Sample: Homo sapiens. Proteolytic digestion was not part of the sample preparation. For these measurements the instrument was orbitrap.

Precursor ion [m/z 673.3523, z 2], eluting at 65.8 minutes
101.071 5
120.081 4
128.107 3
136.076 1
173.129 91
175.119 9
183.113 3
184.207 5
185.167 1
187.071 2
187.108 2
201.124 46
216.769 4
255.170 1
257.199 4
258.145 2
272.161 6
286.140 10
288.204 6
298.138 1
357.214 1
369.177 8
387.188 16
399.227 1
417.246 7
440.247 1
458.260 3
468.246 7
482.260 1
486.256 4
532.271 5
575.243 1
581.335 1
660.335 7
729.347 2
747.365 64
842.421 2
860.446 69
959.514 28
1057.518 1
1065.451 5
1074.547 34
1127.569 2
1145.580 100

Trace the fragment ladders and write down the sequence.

Precursor (2+) at m/z 673.3523: neutral mass 1344.690 Da.

y ladder from the C-terminus, baseline water + proton = 19.018:
y1 175.119: +156.101 = R
y2 288.204: +113.085 = L/I
y3 417.246: +129.042 = E
y4 532.271: +115.025 = D
y5 660.335: +128.064 = Q
y6 747.365: +87.030 = S
y7 860.446: +113.081 = L/I
y8 959.514: +99.068 = V
y9 1074.547: +115.033 = D
y10 1145.580: +71.033 = A
Between the last y ion and the whole peptide (MH+): 200.12 = a gap that fits L/I + S, or T + V (order open)

b ladder from the N-terminus, baseline proton = 1.007:
b2 201.124: +200.117 = a gap that fits L/I + S, or T + V (order open)
b3 272.161: +71.037 = A
b4 387.188: +115.027 = D
b5 486.256: +99.068 = V

From these steps alone: [gap 200.117]ADVLSQDELR. Mass does not tell L from I, so L stands for either.

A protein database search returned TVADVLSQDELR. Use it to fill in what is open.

The gap of 200.117 is TV, calculated 200.116.
Calculated mass 1344.689 Da; observed 1344.690 Da.

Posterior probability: 99%
Marked peaks: 175.119 is y1 | 288.204 is y2 | 417.246 is y3 | 532.271 is y4 | 660.335 is y5 | 747.365 is y6 | 860.446 is y7 | 959.514 is y8 | 1074.547 is y9 | 1145.580 is y10 | 201.124 is b2 | 272.161 is b3 | 387.188 is b4 | 486.256 is b5 | 729.347 is y6-H2O | 1057.518 is y9-NH3 | 1127.569 is y10-H2O | 183.113 is b2-H2O | 369.177 is b4-H2O | 468.246 is b5-H2O | 581.335 is b6-H2O | 173.129 is a2 | 458.260 is a5 | 187.071 is int. AD | 286.140 is int. VAD | 399.227 is int. ADVL | 101.071 is immonium Q